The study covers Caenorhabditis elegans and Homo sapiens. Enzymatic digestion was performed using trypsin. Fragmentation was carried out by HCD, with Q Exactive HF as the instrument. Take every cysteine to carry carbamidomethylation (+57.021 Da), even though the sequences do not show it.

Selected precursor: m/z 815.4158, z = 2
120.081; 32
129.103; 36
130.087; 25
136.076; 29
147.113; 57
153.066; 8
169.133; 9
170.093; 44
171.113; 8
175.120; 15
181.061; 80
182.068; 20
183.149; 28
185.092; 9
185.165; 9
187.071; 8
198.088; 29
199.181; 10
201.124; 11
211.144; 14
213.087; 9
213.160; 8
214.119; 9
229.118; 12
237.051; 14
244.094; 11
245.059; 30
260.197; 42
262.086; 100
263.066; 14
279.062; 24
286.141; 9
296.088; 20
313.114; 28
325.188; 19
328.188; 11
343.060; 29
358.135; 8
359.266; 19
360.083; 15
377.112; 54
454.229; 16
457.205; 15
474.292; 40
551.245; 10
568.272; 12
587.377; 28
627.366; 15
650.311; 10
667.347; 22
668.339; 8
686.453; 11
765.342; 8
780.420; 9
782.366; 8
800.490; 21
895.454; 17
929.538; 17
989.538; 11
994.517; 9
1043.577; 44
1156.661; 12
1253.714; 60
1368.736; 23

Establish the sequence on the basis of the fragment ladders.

In neutral form, the 2+ precursor at m/z 815.4158 has a mass of 1628.817 Da.

y series | from C-terminus | start H2O + H+ (19.018):
y1 147.113: +128.095 = K
y2 260.197: +113.084 = L/I
y3 359.266: +99.069 = V
y4 474.292: +115.026 = D
y5 587.377: +113.085 = L/I
y6 686.453: +99.076 = V
y7 800.490: +114.037 = N
y8 929.538: +129.048 = E
y9 1043.577: +114.039 = N
y10 1156.661: +113.084 = L/I
y11 1253.714: +97.053 = P
y12 1368.736: +115.022 = D
What is left from the last y ion to MH+: 261.09 = tentatively C(+57.02) + T, or M(+15.99) + N, order unknown

The b-ion series, read from the N-terminus, with a start of 1.007 (one proton):
b2 262.086: +261.079 = tentatively C(+57.02) + T, or M(+15.99) + N, order unknown
b3 377.112: +115.026 = D

These steps get as far as [gap 261.079]DPLNENVLDVLK, leaving the gaps open. L stands for leucine or isoleucine, which have the same mass.

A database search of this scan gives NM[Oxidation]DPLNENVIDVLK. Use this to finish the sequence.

261.079 Da is NM[Oxidation], whose residues add up to 261.078.
Peptide mass: 1628.808 Da (calculated).

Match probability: 99%
Peak identities:
- 262.09: b2
- 1253.71: y11
- 147.11: y1
- 377.11: b3
- 1043.58: y9
- 260.20: y2
- 474.29: y4
- 129.10: y1-18
- 245.06: b2-17
- 198.09: b2-64
- 183.15: internal PL-28
- 313.11: b3-64
- 587.38: y5
- 130.09: y1-17
- 1368.74: y12
- 800.49: y7
- 325.19: internal PLN
- 359.27: y3
- 929.54: y8
- 454.23: internal PLNE
- 627.37: y11^2+
- 457.21: internal NENV
- 360.08: b3-17
- 211.14: internal PL
- 229.12: internal ID
- 1156.66: y10
- 568.27: internal PLNEN
- 328.19: internal VID
- 201.12: internal ID-28
- 244.09: internal NE
- 686.45: y6
- 185.17: internal VI-28
- 214.12: internal NV
- 213.09: internal DP
- 185.09: internal DP-28
- 358.14: internal NEN
- 213.16: internal VI